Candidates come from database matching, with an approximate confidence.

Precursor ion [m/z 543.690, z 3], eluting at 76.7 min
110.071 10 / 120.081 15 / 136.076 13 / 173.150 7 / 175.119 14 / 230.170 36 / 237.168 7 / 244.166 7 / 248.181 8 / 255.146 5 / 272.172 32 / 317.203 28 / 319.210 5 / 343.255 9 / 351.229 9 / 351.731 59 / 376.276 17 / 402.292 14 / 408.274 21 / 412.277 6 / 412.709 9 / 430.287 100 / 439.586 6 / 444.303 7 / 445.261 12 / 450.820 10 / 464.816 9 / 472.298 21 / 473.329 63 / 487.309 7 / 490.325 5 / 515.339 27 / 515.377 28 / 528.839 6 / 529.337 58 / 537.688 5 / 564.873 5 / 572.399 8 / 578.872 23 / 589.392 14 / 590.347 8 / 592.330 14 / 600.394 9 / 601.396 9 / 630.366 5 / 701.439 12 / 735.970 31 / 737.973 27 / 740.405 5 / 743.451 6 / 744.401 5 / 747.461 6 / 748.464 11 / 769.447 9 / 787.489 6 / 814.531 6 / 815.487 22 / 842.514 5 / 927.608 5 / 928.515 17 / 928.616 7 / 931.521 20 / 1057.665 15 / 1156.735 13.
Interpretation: [+229.1629]-K[+229.1629]DLLEVPK[+229.1629] (confidence 99%)
Elemental formula: C67[13C]12H136N13[15N]3O19; Calculated mass: 1628.0481 Da; Observed mass: 1628.048 Da; Residues the ladder does not order: K1-D2
Peak labels: 230.170 -> tag ion, 237.168 -> y2^2, 351.731 -> b2^2, 376.276 -> y1, 408.274 -> b3^2, 464.816 -> b4^2, 473.329 -> y2, 529.337 -> b5^2, 537.688 -> p-H2O^3, 572.399 -> y3, 578.872 -> b6^2, 701.439 -> y4, 814.531 -> y5, 927.608 -> y6, 928.616 -> b4, 1057.665 -> b5, 1156.735 -> b6

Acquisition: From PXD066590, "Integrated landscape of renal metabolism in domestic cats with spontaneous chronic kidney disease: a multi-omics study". The sample was taken from Felis catus. Sample conditions: material: kidney medulla. Protease used: trypsin. MS instrument: Orbitrap Fusion Lumos.